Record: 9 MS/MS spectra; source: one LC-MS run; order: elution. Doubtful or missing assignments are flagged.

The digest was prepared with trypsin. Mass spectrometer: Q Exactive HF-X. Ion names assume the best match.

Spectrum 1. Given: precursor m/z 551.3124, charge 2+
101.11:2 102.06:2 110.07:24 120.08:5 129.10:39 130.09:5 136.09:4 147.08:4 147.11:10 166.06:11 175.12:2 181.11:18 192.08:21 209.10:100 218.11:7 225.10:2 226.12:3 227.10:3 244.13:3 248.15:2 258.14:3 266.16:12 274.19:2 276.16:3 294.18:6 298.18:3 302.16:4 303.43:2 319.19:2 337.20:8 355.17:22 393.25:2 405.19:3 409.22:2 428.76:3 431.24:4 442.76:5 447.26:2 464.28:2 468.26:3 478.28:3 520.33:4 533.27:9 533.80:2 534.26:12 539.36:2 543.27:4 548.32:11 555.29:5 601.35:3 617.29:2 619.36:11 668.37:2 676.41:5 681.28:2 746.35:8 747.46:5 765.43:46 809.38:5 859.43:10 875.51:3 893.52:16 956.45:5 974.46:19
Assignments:
y1: 147.08
y2: 218.11
y3: 355.17
y4: 468.26
y5: 555.29
y6: 668.37
y7: 765.43
y8: 893.52
y8^2: 447.26
b2: 209.10
b3: 337.20
b7: 747.46
b8^2: 442.76
b9^2: 478.28
y8-H2O: 875.51
b3-H2O: 319.19
a2: 181.11
internal HK: 266.16
internal PLS: 298.18
internal SIHA: 409.22
internal PLSIH: 548.32
internal PLSIHA: 619.36
immonium K: 101.11
immonium H: 110.07
Likeliest peptide: AHKPLSIHAQ
ID confidence: 0.99
Measured neutral mass: 1100.610 Da | Order taken from the database: A1-H2

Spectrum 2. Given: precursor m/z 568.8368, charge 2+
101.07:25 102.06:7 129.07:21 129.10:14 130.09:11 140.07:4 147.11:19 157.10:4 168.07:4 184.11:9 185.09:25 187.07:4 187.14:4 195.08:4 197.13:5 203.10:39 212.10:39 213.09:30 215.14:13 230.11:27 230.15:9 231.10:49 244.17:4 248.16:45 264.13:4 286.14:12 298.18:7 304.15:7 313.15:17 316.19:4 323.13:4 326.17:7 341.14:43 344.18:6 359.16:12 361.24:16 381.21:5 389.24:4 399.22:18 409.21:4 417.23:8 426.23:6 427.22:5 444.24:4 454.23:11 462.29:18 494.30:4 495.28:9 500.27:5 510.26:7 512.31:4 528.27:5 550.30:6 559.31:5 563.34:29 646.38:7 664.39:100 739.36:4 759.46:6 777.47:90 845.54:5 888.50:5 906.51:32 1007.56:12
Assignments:
y1: 147.11
y2: 248.16
y3: 361.24
y7: 845.54
y1-H2O: 129.10
y1-NH3: 130.09
y2-H2O: 230.15
a1: 101.07
a2: 264.13
Likeliest peptide: QYSLVK[Carbamidomethyl]ITK
ID confidence: 0.35
Measured neutral mass: 1135.659 Da

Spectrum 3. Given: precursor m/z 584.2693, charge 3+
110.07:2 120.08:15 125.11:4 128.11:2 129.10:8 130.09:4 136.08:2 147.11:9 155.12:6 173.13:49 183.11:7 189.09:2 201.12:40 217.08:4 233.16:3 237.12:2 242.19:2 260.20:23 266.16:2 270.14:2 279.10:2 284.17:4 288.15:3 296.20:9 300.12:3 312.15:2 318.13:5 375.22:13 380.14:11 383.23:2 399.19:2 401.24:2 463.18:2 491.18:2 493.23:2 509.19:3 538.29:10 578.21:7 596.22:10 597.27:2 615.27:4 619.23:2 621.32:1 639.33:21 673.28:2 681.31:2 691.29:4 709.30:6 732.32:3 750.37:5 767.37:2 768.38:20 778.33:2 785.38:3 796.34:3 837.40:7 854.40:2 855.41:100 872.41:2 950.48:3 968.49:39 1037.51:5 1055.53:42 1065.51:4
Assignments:
y1: 147.11
y2: 284.17
y5: 615.27
y7: 785.38
y8: 872.41
b7: 732.32
y1-H2O: 129.10
y1-NH3: 130.09
y2-H2O: 266.16
y5-H2O: 597.27
y7-H2O: 767.37
y8-H2O: 854.40
a2: 233.16
immonium H: 110.07
immonium F: 120.08
Likeliest peptide: IFTSDAD[Dehydrated]FSGITDDHK
ID confidence: 0.10
Could also be: IFTSD[Dehydrated]ADFSGITDDHK, 0.10; IFT[Dehydrated]SDADFSGITDDHK, 0.10; IFTS[Dehydrated]DADFSGITDDHK, 0.05
Measured neutral mass: 1749.786 Da

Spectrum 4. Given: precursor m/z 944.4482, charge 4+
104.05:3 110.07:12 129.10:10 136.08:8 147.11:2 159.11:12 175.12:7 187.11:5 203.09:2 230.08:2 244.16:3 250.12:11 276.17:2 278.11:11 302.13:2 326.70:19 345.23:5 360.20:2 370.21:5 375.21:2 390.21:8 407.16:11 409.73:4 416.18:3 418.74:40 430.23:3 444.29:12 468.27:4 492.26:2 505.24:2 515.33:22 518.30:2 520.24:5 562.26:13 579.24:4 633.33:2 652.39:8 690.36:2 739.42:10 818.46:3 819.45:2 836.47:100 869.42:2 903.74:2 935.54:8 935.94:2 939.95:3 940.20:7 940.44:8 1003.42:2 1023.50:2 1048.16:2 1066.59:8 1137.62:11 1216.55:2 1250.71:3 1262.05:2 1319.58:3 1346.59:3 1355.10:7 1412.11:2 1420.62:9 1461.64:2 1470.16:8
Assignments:
y1: 175.12
y3: 345.23
y4: 444.29
y5: 515.33
y6: 652.39
y6^2: 326.70
y7: 739.42
y7^2: 370.21
y8: 836.47
y8^2: 418.74
y9: 935.54
y9^2: 468.27
y28^3: 1048.16
b2: 278.11
b3: 407.16
b4: 520.24
b5: 633.33
b24^2: 1420.62
b25^2: 1470.16
y8-H2O: 818.46
y8-NH3: 819.45
y8-H2O^2: 409.73
b24-NH3^2: 1412.11
b25-NH3^2: 1461.64
a2: 250.12
p-H2O^4: 939.95
p-NH3^4: 940.20
internal SV-CO: 159.11
internal SV: 187.11
internal DN: 230.08
internal SVD: 302.13
internal SVDN: 416.18
internal KSVD: 430.23
internal PSHAV: 492.26
immonium M: 104.05
immonium H: 110.07
immonium Y: 136.08
p-NH3^4 iso1: 940.44
Likeliest peptide: NYELLCGDNTRKSVDNYQECYLAM[Oxidation]VPSHAVVAR
ID confidence: 0.90
Measured neutral mass: 3773.764 Da | Order taken from the database: N1-Y2, C6-M24, V31-A32

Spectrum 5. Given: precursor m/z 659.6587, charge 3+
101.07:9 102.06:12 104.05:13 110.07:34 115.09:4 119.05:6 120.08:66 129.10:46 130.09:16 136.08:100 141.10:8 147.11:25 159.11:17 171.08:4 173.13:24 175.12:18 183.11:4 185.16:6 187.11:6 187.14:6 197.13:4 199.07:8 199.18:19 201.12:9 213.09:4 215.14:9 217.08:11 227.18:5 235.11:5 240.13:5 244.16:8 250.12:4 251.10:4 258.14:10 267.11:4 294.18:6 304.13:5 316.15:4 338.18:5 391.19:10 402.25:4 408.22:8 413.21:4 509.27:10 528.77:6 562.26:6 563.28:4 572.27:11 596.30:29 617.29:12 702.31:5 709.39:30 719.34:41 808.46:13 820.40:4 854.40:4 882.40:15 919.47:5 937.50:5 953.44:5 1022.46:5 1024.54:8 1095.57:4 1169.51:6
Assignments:
y1: 147.11
y2: 294.18
y3: 408.22
y4: 509.27
y5: 596.30
y6: 709.39
y7: 808.46
y8: 937.50
y9: 1024.54
y10: 1095.57
b5: 572.27
b6: 719.34
b7: 882.40
b8: 953.44
b10: 1169.51
y1-H2O: 129.10
y1-NH3: 130.09
y3-NH3: 391.19
b6-NH3: 702.31
b9-H2O: 1022.46
a7: 854.40
internal LS-CO: 173.13
internal LS-H2O: 183.11
internal SE-H2O: 199.07
internal LS: 201.12
internal SE: 217.08
internal YA: 235.11
internal SEV: 316.15
immonium E: 102.06
immonium F: 120.08
immonium Y: 136.08
Likeliest peptide: KDAE[Carbamidomethyl]AFYASEVLSTNFK
ID confidence: 0.35
Could also be: K[Carbamidomethyl]DAEAFYASEVLSTNFK, 0.25; KD[Carbamidomethyl]AEAFYASEVLSTNFK, 0.10
Measured neutral mass: 1975.954 Da

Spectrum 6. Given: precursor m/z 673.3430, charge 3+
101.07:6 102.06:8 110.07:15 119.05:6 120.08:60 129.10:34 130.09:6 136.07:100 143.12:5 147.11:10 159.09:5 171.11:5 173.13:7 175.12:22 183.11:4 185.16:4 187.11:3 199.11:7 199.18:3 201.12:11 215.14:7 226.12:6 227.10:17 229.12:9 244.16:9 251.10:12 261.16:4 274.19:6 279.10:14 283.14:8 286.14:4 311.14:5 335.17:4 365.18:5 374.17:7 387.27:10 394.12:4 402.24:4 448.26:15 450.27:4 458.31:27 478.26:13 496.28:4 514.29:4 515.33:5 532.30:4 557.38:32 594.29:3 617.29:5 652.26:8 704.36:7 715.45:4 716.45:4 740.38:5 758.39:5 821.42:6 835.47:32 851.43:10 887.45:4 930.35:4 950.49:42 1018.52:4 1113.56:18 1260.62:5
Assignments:
y1: 175.12
y2: 274.19
y3: 387.27
y4: 458.31
y5: 557.38
y7: 835.47
y8: 950.49
y9: 1113.56
y10: 1260.62
b4: 532.30
b6: 758.39
b4-H2O: 514.29
b6-H2O: 740.38
b7-H2O: 887.45
internal GI-CO: 143.12
internal GI: 171.11
internal PE-CO: 199.11
internal PE: 227.10
internal YD-CO: 251.10
internal YD: 279.10
internal FY-CO: 283.14
internal DVA: 286.14
internal FY: 311.14
internal PEF: 374.17
internal DYD: 394.12
internal PEFYD: 652.26
immonium E: 102.06
immonium F: 120.08
immonium Y: 136.07
Likeliest peptide: AK[Hex]GIPEFYDYDVALVR
ID confidence: 0.80
Measured neutral mass: 2017.007 Da

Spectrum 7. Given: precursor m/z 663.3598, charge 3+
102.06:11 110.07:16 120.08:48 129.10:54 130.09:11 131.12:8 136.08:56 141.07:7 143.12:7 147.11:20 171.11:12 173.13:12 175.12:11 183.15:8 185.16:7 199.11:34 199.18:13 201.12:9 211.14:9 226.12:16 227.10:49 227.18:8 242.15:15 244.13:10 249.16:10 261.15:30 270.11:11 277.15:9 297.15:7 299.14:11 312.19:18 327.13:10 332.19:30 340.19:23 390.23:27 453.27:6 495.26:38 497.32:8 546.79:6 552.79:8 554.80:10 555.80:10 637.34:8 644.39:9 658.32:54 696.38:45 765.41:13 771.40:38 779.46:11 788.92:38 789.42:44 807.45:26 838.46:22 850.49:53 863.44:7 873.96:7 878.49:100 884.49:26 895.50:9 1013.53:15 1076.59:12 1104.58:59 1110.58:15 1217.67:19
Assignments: no assignments
Likeliest peptide: unassigned
Measured neutral mass: 1987.058 Da

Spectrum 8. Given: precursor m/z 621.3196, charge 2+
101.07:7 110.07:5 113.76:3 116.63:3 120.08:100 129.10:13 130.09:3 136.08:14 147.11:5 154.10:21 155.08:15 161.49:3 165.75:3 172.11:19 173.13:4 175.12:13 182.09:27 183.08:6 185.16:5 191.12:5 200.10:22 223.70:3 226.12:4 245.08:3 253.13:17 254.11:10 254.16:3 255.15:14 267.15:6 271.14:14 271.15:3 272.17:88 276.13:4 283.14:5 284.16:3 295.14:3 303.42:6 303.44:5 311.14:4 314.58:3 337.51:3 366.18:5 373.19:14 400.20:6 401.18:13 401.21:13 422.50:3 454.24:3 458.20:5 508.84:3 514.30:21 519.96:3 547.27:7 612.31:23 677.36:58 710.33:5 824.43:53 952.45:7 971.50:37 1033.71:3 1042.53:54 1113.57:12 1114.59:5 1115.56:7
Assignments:
y1: 175.12
y2: 272.17
y3: 401.21
y4: 514.30
y5: 677.36
y6: 824.43
y7: 971.50
y8: 1042.53
y9: 1113.57
b2: 200.10
b3: 271.14
y2-H2O: 254.16
y2-NH3: 255.15
b2-H2O: 182.09
b2-NH3: 183.08
b3-H2O: 253.13
b3-NH3: 254.11
b4-H2O: 400.20
b4-NH3: 401.18
b5-H2O: 547.27
b6-H2O: 710.33
b8-H2O: 952.45
a1: 101.07
a2: 172.11
p-H2O^2: 612.31
internal FF-CO: 267.15
internal FY-CO: 283.14
internal FF: 295.14
internal FY: 311.14
internal AFF: 366.18
internal FFY: 458.20
immonium F: 120.08
immonium Y: 136.08
Likeliest peptide: QAAFFYLEPR
ID confidence: 0.99
Measured neutral mass: 1240.625 Da | Order taken from the database: none

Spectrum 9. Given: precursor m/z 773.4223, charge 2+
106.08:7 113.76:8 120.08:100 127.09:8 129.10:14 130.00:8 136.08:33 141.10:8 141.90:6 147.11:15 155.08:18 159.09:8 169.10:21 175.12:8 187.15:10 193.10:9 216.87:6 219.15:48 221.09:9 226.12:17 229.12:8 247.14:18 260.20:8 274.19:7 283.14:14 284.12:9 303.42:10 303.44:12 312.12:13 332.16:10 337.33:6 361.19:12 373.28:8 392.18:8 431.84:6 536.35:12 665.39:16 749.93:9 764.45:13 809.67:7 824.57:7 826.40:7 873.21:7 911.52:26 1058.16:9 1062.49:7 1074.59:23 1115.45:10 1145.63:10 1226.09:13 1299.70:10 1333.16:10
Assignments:
y1: 147.11
y2: 260.20
y3: 373.28
y4: 536.35
y5: 665.39
y6: 764.45
y7: 911.52
y8: 1074.59
y9: 1145.63
y11: 1299.70
b2: 247.14
y1-H2O: 129.10
a2: 219.15
internal GP-CO: 127.09
internal PA-CO: 141.10
internal GP: 155.08
internal PA: 169.10
internal GPA: 226.12
internal VE: 229.12
internal PAY: 332.16
internal VEY: 392.18
immonium F: 120.08
immonium Y: 136.08
Likeliest peptide: VFGPAYFVEYLIK
ID confidence: 0.99
Measured neutral mass: 1544.830 Da | Order taken from the database: V1-F2, G3-P4